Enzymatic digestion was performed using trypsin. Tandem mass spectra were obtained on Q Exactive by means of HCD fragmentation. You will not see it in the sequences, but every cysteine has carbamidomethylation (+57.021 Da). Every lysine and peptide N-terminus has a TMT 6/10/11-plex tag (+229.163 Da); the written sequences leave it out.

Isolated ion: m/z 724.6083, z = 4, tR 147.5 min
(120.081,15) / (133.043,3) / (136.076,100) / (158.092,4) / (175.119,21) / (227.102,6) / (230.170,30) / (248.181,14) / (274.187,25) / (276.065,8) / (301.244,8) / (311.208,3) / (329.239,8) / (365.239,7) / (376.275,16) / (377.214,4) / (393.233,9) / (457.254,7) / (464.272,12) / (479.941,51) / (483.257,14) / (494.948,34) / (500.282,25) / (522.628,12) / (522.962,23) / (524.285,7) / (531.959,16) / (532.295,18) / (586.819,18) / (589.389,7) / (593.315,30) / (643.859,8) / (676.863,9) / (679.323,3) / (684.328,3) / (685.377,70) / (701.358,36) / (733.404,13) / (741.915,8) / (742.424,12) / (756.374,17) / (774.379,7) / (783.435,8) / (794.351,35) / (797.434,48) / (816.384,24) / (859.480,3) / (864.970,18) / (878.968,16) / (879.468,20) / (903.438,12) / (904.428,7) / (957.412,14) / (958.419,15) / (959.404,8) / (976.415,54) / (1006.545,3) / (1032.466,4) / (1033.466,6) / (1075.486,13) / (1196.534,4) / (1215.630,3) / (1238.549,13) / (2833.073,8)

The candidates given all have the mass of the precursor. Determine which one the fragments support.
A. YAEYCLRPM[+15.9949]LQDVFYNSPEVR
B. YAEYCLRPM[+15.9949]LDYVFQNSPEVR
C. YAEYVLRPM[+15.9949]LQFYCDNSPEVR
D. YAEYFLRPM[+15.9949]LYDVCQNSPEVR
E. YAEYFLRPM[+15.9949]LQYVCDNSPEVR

YAEYFLRPM[+15.9949]LQYVCDNSPEVR, candidate E. Totals of matched b and y ions: 8 for A, 8 for B, 11 for C, 10 for D and 14 for E.

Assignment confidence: 99%
Annotation: Y immonium = 136.076, y8 = 976.415, y6 = 701.358, intact tag = 230.170, b3 = 593.315, y4 = 500.282, y2 = 274.187, y7 = 816.384, y1 = 175.119, b7^2 = 586.819, b4 = 756.374, F immonium = 120.081, y4-NH3 = 483.257, y10 = 1238.549, y9 = 1075.486, b2 = 464.272, b5 = 903.438, b1 = 393.233, int CD = 276.065, a1 = 365.239, int PE = 227.102, y1-NH3 = 158.092, y6-NH3 = 684.328, C(cam) immonium = 133.043